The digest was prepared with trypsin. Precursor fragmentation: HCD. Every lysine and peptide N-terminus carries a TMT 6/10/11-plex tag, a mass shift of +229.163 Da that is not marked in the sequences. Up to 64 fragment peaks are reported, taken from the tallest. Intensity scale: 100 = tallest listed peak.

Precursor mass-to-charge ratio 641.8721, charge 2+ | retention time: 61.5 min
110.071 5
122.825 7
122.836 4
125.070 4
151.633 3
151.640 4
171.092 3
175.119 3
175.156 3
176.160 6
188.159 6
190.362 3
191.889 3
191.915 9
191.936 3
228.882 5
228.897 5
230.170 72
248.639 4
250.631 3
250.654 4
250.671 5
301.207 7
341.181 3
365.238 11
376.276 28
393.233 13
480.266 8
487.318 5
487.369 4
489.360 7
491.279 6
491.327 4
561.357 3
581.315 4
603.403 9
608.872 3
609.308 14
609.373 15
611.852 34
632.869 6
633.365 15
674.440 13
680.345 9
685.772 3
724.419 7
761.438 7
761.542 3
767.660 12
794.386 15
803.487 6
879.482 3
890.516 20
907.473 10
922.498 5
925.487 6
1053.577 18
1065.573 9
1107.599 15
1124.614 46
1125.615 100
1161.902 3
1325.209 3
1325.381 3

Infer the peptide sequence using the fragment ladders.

For the precursor at m/z 641.8721 in charge state 2+, the neutral mass is 1281.730 Da.

y ions, from the C-terminus, starting at water plus a proton (19.018):
y1 376.276: +357.258 = K(+229.16)
y2 489.360: +113.084 = L/I
y3 603.403: +114.043 = N
y4 674.440: +71.037 = A
y5 803.487: +129.047 = E
y6 890.516: +87.029 = S
How far from the last y ion to MH+? 392.22 = Y with the terminal +229.16

With a proton (1.007) as the starting point, the b ladder from the N-terminus reads:
b1 393.233: +392.226 = Y with the terminal +229.16
b2 480.266: +87.033 = S
b3 609.308: +129.042 = E
b4 680.345: +71.037 = A
b5 794.386: +114.041 = N
b6 907.473: +113.087 = L/I
From the final b ion to the whole peptide (MH+ minus water): 357.25 = K(+229.16)

The sequence assigned to this spectrum is YSEANLK, and its computed mass is 1281.733 Da. The ladders do not distinguish L from I.

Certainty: near certain, 99%
Peak annotations: y1 at 376.276; y2 at 489.360; y3 at 603.403; y4 at 674.440; y5 at 803.487; y6 at 890.516; b1 at 393.233; b2 at 480.266; b3 at 609.308; b4 at 680.345; b5 at 794.386; b6 at 907.473; a1 at 365.238; a3 at 581.315; a6 at 879.482; parent-H2O++ at 632.869; parent-NH3++ at 633.365; cleaved tag at 230.170